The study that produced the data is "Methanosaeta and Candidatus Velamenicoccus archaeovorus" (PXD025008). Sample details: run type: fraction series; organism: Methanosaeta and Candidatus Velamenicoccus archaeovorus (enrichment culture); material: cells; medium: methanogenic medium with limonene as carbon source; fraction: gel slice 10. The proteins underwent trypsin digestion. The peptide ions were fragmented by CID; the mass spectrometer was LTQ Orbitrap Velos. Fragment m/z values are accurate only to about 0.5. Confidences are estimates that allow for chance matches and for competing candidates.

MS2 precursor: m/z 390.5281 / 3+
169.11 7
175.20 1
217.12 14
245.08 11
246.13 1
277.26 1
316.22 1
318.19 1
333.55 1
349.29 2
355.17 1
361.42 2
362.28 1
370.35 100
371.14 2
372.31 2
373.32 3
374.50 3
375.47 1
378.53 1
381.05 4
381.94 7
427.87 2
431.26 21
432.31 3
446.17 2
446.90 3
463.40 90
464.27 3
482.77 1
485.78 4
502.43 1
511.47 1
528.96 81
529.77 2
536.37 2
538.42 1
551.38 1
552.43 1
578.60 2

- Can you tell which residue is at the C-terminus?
  Lysine [K].

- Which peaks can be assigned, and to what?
  370.35 is y6^2+; 463.40 is y8^2+; 528.96 is y9^2+; 245.08 is b2; 431.26 is b4; 446.90 is b8^2+; 446.17 is y4-H2O; 217.12 is a2; 432.31 is b4 isotope

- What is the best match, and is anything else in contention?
  IMADFKDAMK (0.99)

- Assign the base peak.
  m/z 370.35 is labelled y6^2+, which refers to the last 6 residues (FKDAMK), charge 2+.

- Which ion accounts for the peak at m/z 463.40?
  The identity of the m/z 463.40 peak is y8^2+: the last 8 residues (ADFKDAMK), charge 2+.